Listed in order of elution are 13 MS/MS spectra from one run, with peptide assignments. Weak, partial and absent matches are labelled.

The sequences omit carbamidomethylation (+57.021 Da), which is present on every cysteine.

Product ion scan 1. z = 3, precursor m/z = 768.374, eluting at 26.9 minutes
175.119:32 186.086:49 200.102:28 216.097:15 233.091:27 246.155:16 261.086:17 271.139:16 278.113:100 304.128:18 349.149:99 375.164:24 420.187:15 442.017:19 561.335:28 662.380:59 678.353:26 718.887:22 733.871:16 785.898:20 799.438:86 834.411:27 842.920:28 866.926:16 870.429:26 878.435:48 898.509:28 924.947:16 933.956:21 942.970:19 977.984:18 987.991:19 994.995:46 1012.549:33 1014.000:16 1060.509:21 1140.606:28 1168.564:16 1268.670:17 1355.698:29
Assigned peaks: y(1) (175.119), y(2) (246.155), y(5) (561.335), y(6) (662.380), y(7) (799.438), y(8) (898.509), y(9) (1012.549), y(10) (1140.606), y(11) (1268.670), y(12) (1355.698), y(12)++ (678.353), y(14)++ (785.898), y(15)++ (842.920), y(16)++ (878.435), y(18)++ (977.984), b(2) (278.113), b(3) (349.149), b(4) (420.187), y(13)-NH3++ (733.871), y(15)-NH3++ (834.411), y(17)-NH3++ (933.956), b(2)-NH3 (261.086), internal NA (186.086), internal AQ (200.102), internal SQ (216.097), internal AAQ (271.139)
Interpretation: YNAAQANSQSQQNVHTTTLAR - near certain
Chemical formula: C94H151N33O35
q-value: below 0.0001
Protein match: WD repeat domain 7 (WDR7, A0A671UYY1)
Location: 1288-1308
Order not fixed by the main ion series: Y1-N2, S8-Q9, T17-L19

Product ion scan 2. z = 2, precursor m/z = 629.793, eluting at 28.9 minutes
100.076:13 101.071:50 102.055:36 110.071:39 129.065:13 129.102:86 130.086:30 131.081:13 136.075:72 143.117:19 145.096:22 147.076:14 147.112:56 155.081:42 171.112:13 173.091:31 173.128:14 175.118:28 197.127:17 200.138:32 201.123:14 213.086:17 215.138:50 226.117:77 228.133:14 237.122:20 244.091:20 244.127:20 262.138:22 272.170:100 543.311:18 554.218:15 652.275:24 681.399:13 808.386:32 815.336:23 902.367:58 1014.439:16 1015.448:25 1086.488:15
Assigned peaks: y(1) (147.112), y(2) (262.138), y(6) (652.275), y(7) (815.336), y(8) (902.367), y(9) (1015.448), y(10) (1086.488), b(2) (173.091), b(3) (244.127), y(1)-H2O (129.102), y(1)-NH3 (130.086), b(2)-H2O (155.081), b(3)-H2O (226.117), a(2) (145.096), internal LS-CO (173.128), internal LS (201.123), imm(Y) (136.075)
Interpretation: ATALSYSSDTDK - near certain
Chemical formula: C52H83N13O23
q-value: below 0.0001
Protein match: GRIP and coiled-coil domain-containing protein 1 (GCC1, A0A671UDI2)
Location: 607-618
Order not fixed by the main ion series: A1-T2, S7-T10

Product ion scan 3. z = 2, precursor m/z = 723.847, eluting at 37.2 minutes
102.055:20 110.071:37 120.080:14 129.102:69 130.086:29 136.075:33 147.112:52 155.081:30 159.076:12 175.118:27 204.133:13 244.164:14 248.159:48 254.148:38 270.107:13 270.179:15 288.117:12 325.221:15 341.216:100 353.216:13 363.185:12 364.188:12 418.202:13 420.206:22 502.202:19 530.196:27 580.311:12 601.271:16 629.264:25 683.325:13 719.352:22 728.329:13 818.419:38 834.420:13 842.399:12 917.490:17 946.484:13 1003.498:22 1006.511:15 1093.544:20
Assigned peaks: y(1) (147.112), y(2) (248.159), y(3) (363.185), y(4) (420.206), y(7) (719.352), y(8) (818.419), y(9) (917.490), b(4) (530.196), b(5) (629.264), b(6) (728.329), y(1)-H2O (129.102), y(1)-NH3 (130.086), a(4) (502.202), a(5) (601.271), internal VVA (270.179), imm(H) (110.071), imm(Y) (136.075)
Interpretation: YNDHVVALDGDTK - near certain
Chemical formula: C62H95N17O23
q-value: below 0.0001
Protein match: Transketolase (TKT, A0A671VZ43)
Location: 332-344
Order not fixed by the main ion series: Y1-H4, A7-D9

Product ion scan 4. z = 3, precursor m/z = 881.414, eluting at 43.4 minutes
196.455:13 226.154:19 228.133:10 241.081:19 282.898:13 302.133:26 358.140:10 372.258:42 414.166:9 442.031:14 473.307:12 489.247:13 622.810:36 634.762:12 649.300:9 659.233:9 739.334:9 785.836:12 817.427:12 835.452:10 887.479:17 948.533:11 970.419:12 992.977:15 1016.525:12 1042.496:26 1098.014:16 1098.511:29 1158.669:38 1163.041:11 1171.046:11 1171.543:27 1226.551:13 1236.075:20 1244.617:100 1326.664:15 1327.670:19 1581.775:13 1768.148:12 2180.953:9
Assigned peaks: y(3) (372.258), y(4) (473.307), y(8) (887.479), y(9) (1016.525), y(11) (1244.617), y(11)++ (622.810), y(14) (1581.775), y(19)++ (1042.496), y(21)++ (1171.046), b(3) (302.133), y(20)-NH3++ (1098.014), b(14)-H2O++ (739.334), internal PK (226.154), internal PME (358.140), internal PMEGED (659.233), y(20)-NH3++ iso1 (1098.511), y(21)++ iso1 (1171.543)
Interpretation: TAEEQTSEGQHSIPMEGEDITPKK - very likely
Chemical formula: C109H176N30O44S
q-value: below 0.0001
Protein match: peptidylprolyl isomerase (FKBP4, A0A671VNT5)
Location: 2-25
Order not fixed by the main ion series: T1-E3, E4-Q5, T6-Q10, H11-I13, P14-M15, G17-I20, P22-K24

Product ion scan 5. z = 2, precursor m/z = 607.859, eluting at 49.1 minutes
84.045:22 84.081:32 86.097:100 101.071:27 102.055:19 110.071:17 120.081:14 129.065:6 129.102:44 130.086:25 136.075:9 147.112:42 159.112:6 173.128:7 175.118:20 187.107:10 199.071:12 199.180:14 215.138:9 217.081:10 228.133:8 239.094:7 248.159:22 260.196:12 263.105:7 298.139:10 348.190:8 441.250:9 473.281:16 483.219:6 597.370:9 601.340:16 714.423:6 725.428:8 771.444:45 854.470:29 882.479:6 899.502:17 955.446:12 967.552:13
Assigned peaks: y(1) (147.112), y(2) (248.159), b(5) (597.370), b(6) (725.428), b(7) (854.470), b(8) (967.552), y(1)-H2O (129.102), y(1)-NH3 (130.086), imm(E-H2O) (84.045), imm(K-NH3) (84.081), imm(L/I) (86.097), imm(Q) (101.071), imm(E) (102.055)
Interpretation: VREIVQELTK - near certain
Chemical formula: C53H95N15O17
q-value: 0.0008
Protein match: Lymphocyte cytosolic protein 1 (L-plastin) (LCP1, A0A671TQQ4)
Location: 51-60
Order not fixed by the main ion series: V1-V5

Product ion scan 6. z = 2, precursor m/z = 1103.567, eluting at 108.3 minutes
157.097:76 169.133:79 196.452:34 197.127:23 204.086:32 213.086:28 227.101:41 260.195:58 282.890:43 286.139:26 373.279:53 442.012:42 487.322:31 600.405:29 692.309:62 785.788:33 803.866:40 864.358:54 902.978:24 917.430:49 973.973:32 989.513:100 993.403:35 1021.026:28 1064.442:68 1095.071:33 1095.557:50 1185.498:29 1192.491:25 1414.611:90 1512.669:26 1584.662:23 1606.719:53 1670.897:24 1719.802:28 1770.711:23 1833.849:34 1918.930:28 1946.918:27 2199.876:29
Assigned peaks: y(2) (260.195), y(3) (373.279), y(4) (487.322), y(5) (600.405), y(14) (1670.897), y(17)++ (989.513), b(3) (286.139), b(14) (1606.719), b(14)++ (803.866), b(15) (1719.802), b(16) (1833.849), b(16)++ (917.430), b(17) (1946.918), b(17)++ (973.973), a(17) (1918.930)
Interpretation: LDGSYTEAIRQNEELNLLK - very likely
Chemical formula: C95H156N26O34
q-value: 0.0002
Protein match: Kinectin 1 (KTN1, A0A671USX8)
Location: 1149-1167
Order not fixed by the main ion series: L1-D2, S4-Y5, T6-E14, L18-K19

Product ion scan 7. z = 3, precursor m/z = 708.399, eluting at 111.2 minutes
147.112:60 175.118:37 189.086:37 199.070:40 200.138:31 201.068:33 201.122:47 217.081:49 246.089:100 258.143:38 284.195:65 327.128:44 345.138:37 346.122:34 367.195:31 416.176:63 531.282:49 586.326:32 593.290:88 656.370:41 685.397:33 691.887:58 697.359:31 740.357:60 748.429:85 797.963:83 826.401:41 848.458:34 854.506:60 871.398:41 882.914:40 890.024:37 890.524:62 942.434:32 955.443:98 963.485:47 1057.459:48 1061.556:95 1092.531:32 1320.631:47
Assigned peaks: y(1) (147.112), y(11)++ (656.370), y(12)++ (691.887), y(13)++ (748.429), y(14)++ (797.963), y(15)++ (854.506), y(16)++ (890.024), b(2) (217.081), b(3) (345.138), b(4) (416.176), y(2)-NH3 (258.143), b(2)-H2O (199.070), b(3)-H2O (327.128), a(2) (189.086), internal ALV (284.195), y(16)++ iso1 (890.524)
Interpretation: DTQALVLAPTRELAQQIQK - very likely
Chemical formula: C92H159N27O30
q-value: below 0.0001
Protein match: RNA helicase (LOC115589498, A0A671XIM0)
Location: 105-123
Order not fixed by the main ion series: D1-T2, P9-Q18

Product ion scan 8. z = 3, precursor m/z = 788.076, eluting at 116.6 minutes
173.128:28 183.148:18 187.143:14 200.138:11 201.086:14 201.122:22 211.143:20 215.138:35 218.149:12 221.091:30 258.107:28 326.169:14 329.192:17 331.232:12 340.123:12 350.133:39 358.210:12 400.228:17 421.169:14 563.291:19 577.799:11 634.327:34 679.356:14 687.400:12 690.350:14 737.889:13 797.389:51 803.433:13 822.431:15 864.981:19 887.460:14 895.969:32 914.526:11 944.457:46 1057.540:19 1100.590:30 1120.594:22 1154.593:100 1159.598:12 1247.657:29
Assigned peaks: y(6) (690.350), y(7) (803.433), y(16)++ (895.969), y(3)-NH3 (400.228), y(16)-NH3++ (887.460), b(3)-H2O (326.169), a(2) (215.138)
Interpretation: EITLDPNTANTYLLLSEGNRK - toss-up

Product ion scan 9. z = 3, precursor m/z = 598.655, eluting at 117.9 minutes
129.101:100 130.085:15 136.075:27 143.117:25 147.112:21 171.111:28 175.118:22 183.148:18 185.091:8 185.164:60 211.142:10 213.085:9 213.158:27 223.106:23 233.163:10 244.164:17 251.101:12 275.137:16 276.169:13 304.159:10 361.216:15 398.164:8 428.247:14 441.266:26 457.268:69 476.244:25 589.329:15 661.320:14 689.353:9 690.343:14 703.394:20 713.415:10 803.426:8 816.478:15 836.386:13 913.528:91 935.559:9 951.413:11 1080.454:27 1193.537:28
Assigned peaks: y(1) (175.118), y(3) (361.216), y(4) (476.244), y(5) (589.329), y(7) (836.386), y(8) (951.413), y(9) (1080.454), y(10) (1193.537), y(11)++ (661.320), b(2) (213.158), a(2) (185.164)
Interpretation: LVLFKIEDSCIDVSR - near certain
Chemical formula: C79H132N20O25S
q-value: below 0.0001
Protein match: Cofilin-1-like (LOC115596464, A0A671YQQ7)
Location: 33-47
Order not fixed by the main ion series: L1-V2, L3-F4, S9-C10, V13-S14

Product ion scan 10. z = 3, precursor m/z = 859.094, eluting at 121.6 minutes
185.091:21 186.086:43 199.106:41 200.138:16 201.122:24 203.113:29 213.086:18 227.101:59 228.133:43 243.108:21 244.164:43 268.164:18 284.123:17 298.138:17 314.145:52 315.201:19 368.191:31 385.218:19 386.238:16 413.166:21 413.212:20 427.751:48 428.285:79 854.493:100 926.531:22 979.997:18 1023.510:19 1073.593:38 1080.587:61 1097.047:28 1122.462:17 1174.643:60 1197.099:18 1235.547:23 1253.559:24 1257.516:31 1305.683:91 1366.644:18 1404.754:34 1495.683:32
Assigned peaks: y(4) (428.285), y(8) (854.493), y(8)++ (427.751), y(10) (1080.587), b(11) (1253.559), b(12) (1366.644), b(13) (1495.683), y(12)-NH3 (1305.683), b(2)-H2O (213.086), b(10)-H2O (1122.462), b(11)-H2O (1235.547)
Interpretation: ETEDVNLSHDLLEPEPSEIPALK - toss-up

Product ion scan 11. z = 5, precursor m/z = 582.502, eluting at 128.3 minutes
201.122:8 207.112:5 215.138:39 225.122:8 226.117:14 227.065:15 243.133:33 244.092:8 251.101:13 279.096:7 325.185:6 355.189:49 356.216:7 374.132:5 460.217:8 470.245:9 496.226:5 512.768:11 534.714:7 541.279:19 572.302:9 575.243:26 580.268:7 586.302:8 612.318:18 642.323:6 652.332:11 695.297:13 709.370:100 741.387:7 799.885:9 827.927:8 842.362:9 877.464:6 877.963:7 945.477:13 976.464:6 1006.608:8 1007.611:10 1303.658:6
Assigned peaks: y(4) (470.245), y(5) (541.279), y(6) (612.318), y(7) (709.370), y(7)++ (355.189), y(13) (1303.658), y(13)++ (652.332), y(16)++ (827.927), y(17)++ (877.464), b(2) (243.133), b(3) (356.216), b(2)-H2O (225.122), a(2) (215.138), internal PQ (226.117), internal QD (244.092), internal PQV (325.185), internal PSFQ (460.217), internal PGGHF (496.226), internal PSFQD (575.243), y(17)++ iso1 (877.963)
Interpretation: ELLPSFQDPQVLTHPGGHFVPAASAHR - very likely
Chemical formula: C132H198N38O37
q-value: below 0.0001
Protein match: Esterase OVCA2 (OVCA2, A0A671U0G7)
Location: 183-209
Order not fixed by the main ion series: E1-L2, P4-Q10, L12-H14, P15-V20, S24-R27

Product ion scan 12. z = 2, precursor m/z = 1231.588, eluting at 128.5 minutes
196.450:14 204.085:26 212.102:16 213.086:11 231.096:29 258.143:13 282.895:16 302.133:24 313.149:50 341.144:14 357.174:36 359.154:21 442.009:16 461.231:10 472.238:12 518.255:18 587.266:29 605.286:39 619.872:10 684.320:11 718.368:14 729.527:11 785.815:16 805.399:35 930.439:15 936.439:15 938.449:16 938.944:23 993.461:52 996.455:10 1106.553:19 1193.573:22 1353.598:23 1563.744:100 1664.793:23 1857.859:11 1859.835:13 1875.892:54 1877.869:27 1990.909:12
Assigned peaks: y(4) (461.231), y(5) (518.255), y(6) (605.286), y(7) (718.368), y(8) (805.399), y(9) (936.439), y(10) (993.461), y(11) (1106.553), y(12) (1193.573), y(13) (1353.598), y(15) (1563.744), y(16) (1664.793), y(18) (1875.892), y(18)++ (938.449), y(19) (1990.909), b(2) (231.096), b(3) (302.133), b(4) (359.154), b(5) (472.238), b(6) (587.266), b(7) (684.320), b(10) (996.455), b(18) (1857.859), y(2)-NH3 (258.143), b(2)-H2O (213.086), b(4)-H2O (341.144), internal PN (212.102), internal PNT (313.149), internal AGLD (357.174), y(18)++ iso1 (938.944)
Interpretation: TEAGLDPNTPLCSLGMSLSGGEQK - very likely
Chemical formula: C101H168N28O39S2
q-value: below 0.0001
Protein match: N-acetyl-D-glucosamine kinase (NAGK, A0A671VP11)
Location: 63-86
Order not fixed by the main ion series: T1-E2, G21-K24

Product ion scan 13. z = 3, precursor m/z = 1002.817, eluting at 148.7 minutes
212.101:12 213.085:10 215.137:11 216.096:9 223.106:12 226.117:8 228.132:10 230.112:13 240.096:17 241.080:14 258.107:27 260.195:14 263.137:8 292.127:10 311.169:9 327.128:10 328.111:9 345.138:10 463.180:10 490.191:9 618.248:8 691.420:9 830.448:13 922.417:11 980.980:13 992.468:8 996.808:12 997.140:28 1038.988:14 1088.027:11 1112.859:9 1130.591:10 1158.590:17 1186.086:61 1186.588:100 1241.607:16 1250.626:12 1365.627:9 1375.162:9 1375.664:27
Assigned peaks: y(2) (260.195), y(15)++ (980.980), y(17)++ (1088.027), y(19)++ (1186.086), y(22)++ (1375.162), b(2) (258.107), b(3) (345.138), y(20)-NH3++ (1241.607), b(2)-H2O (240.096), b(2)-NH3 (241.080), b(3)-H2O (327.128), b(3)-NH3 (328.111), b(4)-H2O (490.191), b(5)-H2O (618.248), a(2) (230.112), precursor-H2O+++ (996.808), precursor-NH3+++ (997.140), internal QP (226.117), internal YQ (292.127), y(19)++ iso1 (1186.588), y(22)++ iso1 (1375.664)
Interpretation: QESYQPVVDYIDRQFESYLQEELK - very likely
Chemical formula: C135H200N32O46
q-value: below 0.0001
Protein match: Septin (SEPTIN10, A0A671WNI0)
Location: 135-158
Order not fixed by the main ion series: Q1-E2, Y4-Q5, P6-V7, V8-D9, Y10-E22, L23-K24

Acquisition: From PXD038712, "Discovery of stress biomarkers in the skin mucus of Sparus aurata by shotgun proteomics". Sampled organism(s): Sparus aurata. Conditions of this sample: material: skin mucus; treatment: hypoxia. Peptides were generated by digestion with trypsin. Measurements were performed with Q Exactive as the instrument.